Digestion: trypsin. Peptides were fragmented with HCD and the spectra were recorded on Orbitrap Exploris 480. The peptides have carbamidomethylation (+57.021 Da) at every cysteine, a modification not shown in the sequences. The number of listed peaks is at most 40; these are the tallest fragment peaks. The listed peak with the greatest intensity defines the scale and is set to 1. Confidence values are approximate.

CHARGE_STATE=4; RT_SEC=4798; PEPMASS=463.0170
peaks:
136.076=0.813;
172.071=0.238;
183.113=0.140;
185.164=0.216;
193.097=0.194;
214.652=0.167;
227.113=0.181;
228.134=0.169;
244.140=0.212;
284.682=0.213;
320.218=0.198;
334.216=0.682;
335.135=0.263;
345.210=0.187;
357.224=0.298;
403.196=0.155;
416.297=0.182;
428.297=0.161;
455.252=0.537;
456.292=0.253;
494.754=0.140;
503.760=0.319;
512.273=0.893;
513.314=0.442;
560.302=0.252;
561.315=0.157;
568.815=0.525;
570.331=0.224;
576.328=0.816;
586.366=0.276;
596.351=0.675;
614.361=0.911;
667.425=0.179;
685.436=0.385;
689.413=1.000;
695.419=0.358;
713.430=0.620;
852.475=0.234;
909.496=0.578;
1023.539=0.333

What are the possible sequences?
SRLVGTVLNGYLCLRK
Posterior probability: 99%

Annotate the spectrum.
mz,ion
136.076,imm(Y)
172.071,NG internal
227.113,b2-NH3+
228.134,LN internal
244.140,b2+
335.135,NGY internal
345.210,y5++
357.224,b3+
416.297,y3+
428.297,a4+
455.252,y7++
456.292,b4+
503.760,y8-NH3++
512.273,y8++
513.314,b5+
560.302,y9-NH3++
568.815,y9++
576.328,y4+
586.366,a6+
596.351,b6-H2O+
614.361,b6+
685.436,a7+
689.413,y5+
695.419,b7-H2O+
713.430,b7+
852.475,y6+
909.496,y7+
1023.539,y8+

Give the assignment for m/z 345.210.
The ion at m/z 345.210 is y5++, corresponding to the last 5 residues (LCLRK), charge 2+.

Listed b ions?
b2, b3, b4, b5, b6 and b7.

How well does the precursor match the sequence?
That is an error of -0.8 ppm, since the calculated m/z is 463.0174.